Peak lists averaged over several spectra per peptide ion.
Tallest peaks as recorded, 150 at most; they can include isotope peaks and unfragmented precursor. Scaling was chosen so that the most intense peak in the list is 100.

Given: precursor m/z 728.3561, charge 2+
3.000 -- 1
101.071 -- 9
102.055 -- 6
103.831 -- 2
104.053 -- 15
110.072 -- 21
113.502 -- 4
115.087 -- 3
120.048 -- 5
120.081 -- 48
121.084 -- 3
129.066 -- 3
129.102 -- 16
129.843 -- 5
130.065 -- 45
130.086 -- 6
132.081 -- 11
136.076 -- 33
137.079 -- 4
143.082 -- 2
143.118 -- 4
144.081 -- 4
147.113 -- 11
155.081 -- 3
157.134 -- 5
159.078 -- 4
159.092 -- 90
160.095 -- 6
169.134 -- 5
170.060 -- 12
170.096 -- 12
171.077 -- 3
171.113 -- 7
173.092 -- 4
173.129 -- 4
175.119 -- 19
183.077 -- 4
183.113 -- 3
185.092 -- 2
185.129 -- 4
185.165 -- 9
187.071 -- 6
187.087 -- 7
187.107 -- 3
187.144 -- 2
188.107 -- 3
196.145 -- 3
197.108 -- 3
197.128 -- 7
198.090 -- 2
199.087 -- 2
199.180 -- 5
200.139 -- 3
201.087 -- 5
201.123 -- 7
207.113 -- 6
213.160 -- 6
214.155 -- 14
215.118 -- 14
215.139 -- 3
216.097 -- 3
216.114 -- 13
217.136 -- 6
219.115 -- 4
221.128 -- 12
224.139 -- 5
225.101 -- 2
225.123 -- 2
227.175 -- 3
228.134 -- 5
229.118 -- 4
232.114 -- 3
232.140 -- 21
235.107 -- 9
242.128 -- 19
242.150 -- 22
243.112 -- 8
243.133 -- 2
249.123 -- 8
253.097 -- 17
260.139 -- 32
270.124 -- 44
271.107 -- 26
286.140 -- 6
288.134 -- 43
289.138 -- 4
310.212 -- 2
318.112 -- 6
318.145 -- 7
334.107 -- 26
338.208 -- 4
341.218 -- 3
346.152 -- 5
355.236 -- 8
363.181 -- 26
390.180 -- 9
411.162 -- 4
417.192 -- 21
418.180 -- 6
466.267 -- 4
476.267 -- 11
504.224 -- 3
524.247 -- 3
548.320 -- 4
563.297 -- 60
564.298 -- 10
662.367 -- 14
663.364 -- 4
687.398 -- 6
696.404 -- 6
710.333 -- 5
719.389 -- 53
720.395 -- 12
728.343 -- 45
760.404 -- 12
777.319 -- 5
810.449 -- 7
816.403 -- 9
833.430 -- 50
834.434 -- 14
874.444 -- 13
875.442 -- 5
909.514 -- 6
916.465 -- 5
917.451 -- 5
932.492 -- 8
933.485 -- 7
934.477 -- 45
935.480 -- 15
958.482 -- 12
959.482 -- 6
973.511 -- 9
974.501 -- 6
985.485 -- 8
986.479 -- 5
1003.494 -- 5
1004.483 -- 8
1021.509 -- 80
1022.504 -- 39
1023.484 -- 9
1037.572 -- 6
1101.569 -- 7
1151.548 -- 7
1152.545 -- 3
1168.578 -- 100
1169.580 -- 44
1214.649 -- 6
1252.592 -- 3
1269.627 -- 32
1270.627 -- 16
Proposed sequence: WTFSTNGVSIMGR
Confidence: almost certain
Also possible: none in contention
Chemical formula: C64H98N18O19S; Explained intensity: 58%; Bonds covered: 12 of 12; Protein's organism: Escherichia coli; Order not fixed by the main ion series: none
Peak annotations: {"175.119": "y1", "232.140": "y2", "363.181": "y3", "476.267": "y4", "563.297": "y5", "662.367": "y6", "719.389": "y7", "833.430": "y8", "934.477": "y9", "1021.509": "y10", "1168.578": "y11", "1269.627": "y12", "288.134": "b2", "346.152": "y3-NH3", "816.403": "y8-NH3", "916.465": "y9-H2O", "917.451": "y9-NH3", "1003.494": "y10-H2O", "1004.483": "y10-NH3", "1151.548": "y11-NH3", "1252.592": "y12-NH3", "270.124": "b2-H2O", "417.192": "b3-H2O", "504.224": "b4-H2O", "777.319": "b7-NH3", "260.139": "a2", "173.129": "internal SI-CO", "183.113": "internal SI-H2O", "187.107": "internal VS", "188.107": "internal TN-CO", "198.090": "internal TN-H2O", "201.123": "internal SI", "207.113": "internal FS-CO", "216.097": "internal TN", "221.128": "internal TF-CO", "235.107": "internal FS", "249.123": "internal TF", "104.053": "imm(M)", "120.081": "imm(F)", "159.092": "imm(W)", "121.084": "imm(F) isotope", "160.095": "imm(W) isotope", "289.138": "b2 isotope", "564.298": "y5 isotope", "663.364": "y6 isotope", "720.395": "y7 isotope", "834.434": "y8 isotope", "935.480": "y9 isotope", "1022.504": "y10 isotope", "1152.545": "y11-NH3 isotope", "1169.580": "y11 isotope", "1270.627": "y12 isotope"}

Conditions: Organism of origin: Escherichia coli. How were the ions fragmented? By HCD.